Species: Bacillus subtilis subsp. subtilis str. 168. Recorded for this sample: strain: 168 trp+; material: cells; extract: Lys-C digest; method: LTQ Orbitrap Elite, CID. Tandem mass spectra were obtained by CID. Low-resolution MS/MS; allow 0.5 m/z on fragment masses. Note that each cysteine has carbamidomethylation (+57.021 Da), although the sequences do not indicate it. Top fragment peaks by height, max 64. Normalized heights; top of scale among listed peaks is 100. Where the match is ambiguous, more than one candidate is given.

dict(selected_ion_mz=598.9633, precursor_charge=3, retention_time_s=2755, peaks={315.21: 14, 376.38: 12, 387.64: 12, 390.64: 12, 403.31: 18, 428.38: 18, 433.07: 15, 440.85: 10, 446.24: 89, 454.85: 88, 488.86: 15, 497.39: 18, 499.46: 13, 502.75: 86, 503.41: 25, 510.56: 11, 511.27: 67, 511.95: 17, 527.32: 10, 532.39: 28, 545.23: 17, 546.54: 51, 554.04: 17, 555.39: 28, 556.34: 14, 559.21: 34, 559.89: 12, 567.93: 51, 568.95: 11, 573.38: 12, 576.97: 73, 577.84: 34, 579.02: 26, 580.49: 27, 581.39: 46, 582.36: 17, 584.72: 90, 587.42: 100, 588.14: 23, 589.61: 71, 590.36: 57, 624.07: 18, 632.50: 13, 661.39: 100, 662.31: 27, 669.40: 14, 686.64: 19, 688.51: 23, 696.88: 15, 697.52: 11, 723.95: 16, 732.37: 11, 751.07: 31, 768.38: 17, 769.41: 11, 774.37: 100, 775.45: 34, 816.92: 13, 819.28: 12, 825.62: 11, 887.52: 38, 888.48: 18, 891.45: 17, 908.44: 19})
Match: [Carbamyl]-NHEREAQIIEEAGQK, 0.80; alternatively something else, 0.20
Precursor neutral mass: 1793.868 Da
Annotated peaks: 403.31 y4, 454.85 b7(2+), 511.27 b8(2+), 532.39 y5, 567.93 b9(2+), 632.50 b10(2+), 661.39 y6, 662.31 y6 isotope, 686.64 y12(2+), 696.88 b11(2+), 732.37 b12(2+), 751.07 y13(2+), 774.37 y7, 775.45 y7 isotope, 887.52 y8, 888.48 y8 isotope, 908.44 b7